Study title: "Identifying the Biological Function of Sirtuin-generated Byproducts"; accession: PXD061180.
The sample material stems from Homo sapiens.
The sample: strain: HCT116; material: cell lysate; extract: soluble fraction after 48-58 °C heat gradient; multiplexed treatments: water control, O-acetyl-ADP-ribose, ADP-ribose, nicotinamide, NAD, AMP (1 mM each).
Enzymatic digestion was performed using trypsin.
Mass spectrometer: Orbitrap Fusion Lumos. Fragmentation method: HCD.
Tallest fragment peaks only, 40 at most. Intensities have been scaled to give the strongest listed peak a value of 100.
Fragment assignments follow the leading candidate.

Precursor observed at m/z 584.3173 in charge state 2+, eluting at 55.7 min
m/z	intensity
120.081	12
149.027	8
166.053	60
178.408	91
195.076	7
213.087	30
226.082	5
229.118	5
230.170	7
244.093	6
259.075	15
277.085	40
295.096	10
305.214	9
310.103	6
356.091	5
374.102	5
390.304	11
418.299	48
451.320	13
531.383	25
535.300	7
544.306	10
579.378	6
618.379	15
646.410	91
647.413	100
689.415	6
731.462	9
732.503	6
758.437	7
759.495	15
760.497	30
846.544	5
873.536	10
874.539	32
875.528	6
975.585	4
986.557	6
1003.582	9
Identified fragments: 166.053 y(1); 295.096 y(2); 418.299 b(1); 531.383 b(2); 646.410 b(3); 759.495 b(4); 873.536 b(5); 277.085 y(2)-H2O; 390.304 a(1); 305.214 cleaved tag
Top hit: (tmtpro)-LLDLNEM(ox)
Assignment confidence: high
Alternative assignments: -
Molecular formula: C44[13C]7H87N9[15N]2O17S | Theoretical neutral mass: 1166.6178 Da | Intensity explained: 40% | Cleavages seen: 6 of 6 | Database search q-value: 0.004 | Protein match: Isoform 2 of Tropomyosin alpha-3 chain (TPM3, P06753-2) | Species: Homo sapiens | Termini: one end was not made by the enzyme | Order not shown by the fragments: none